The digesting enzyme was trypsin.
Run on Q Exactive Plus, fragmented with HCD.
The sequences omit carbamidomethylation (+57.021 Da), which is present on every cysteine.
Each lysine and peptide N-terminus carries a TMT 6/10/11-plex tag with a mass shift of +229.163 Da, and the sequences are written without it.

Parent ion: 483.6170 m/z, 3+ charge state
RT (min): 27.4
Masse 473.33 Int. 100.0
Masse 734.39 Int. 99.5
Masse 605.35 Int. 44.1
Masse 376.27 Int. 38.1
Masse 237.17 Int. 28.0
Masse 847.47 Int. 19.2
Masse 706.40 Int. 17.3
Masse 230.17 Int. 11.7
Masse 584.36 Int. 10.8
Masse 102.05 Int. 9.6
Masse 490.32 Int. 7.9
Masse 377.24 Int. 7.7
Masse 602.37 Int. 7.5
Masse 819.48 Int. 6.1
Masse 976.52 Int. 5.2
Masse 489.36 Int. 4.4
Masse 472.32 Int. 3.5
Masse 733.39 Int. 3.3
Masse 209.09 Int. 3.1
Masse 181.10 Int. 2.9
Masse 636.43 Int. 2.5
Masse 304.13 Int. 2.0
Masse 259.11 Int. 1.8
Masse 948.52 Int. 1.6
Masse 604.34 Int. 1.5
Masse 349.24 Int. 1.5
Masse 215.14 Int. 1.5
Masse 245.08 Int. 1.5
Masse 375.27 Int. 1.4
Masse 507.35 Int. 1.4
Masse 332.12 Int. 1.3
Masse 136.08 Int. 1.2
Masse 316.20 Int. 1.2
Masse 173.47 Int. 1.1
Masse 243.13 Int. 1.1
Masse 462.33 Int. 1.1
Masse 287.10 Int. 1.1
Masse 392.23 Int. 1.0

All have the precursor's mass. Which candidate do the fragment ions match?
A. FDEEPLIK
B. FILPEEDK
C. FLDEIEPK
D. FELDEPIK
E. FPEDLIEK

C
Compare the matched b and y ions: 3 for A, 3 for B, 10 for C, 4 for D and 2 for E.

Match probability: 0.99
Peak identities:
- y1, 376.27
- y2, 473.33
- y2²⁺, 237.17
- y3, 602.37
- b1, 377.24
- b2, 490.32
- b3, 605.35
- b4, 734.39
- b5, 847.47
- b6, 976.52
- y3-H2O, 584.36
- a1, 349.24
- a2, 462.33
- a4, 706.40
- a5, 819.48
- a6, 948.52
- EI-CO internal, 215.14
- EI internal, 243.13
- DE internal, 245.08
- imm E, 102.05
- intact tag, 230.17